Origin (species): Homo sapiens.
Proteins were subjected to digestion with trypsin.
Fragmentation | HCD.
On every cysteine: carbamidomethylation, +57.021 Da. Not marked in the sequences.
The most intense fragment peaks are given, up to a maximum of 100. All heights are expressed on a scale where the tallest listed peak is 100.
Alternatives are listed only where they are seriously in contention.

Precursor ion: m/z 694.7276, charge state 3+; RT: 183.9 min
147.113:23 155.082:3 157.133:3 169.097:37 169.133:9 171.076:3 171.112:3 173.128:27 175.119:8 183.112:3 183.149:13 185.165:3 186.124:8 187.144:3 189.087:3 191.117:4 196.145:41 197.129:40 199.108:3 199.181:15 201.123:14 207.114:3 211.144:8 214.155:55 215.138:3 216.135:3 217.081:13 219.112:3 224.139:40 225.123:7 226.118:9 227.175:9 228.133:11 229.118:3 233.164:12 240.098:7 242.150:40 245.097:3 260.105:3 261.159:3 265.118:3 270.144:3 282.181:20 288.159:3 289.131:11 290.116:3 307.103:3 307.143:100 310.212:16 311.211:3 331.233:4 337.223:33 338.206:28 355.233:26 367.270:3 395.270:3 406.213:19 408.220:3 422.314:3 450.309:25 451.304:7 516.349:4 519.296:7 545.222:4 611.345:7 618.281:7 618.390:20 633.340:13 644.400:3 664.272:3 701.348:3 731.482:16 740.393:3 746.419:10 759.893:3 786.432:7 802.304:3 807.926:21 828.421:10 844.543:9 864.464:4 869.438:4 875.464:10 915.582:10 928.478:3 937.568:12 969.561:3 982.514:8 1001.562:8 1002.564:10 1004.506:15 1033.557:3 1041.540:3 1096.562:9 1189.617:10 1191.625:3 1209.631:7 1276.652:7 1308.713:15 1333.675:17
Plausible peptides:
1) QLILPALGSGKEELNLVCK (almost certain, 99%)
Precursor error: +2.6 ppm; Matched intensity: 61%; Cleavages seen: 14 of 18; Source protein: Pseudouridylate synthase RPUSD4, mitochondrial (RPUSD4, Q96CM3); Neutral mass: 2081.161 Da; Order not shown by the fragments: Q1-L2, P5-L7, G10-K11
Identified fragments: y1 at 147.113; PA internal at 169.097; LG internal at 171.112; LP-CO internal at 183.149; GK internal at 186.124; LI-CO internal at 199.181; LP internal at 211.144; a2 at 214.155; b2-H2O at 224.139; b2-NH3 at 225.123; LI internal at 227.175; LN internal at 228.133; b2 at 242.150; VC internal at 260.105; LPA internal at 282.181; y2-H2O at 289.131; y2-NH3 at 290.116; y2 at 307.143; b3-H2O at 337.223; b3-NH3 at 338.206; b3 at 355.233; y3 at 406.213; b4-H2O at 450.309; y4 at 519.296; b6-H2O at 618.390; y5 at 633.340; b7-H2O at 731.482; y6 at 746.419; y15²⁺ at 807.926; y16²⁺ at 864.464; y7 at 875.464; y8 at 1004.506; y10 at 1189.617; y11 at 1276.652; y12 at 1333.675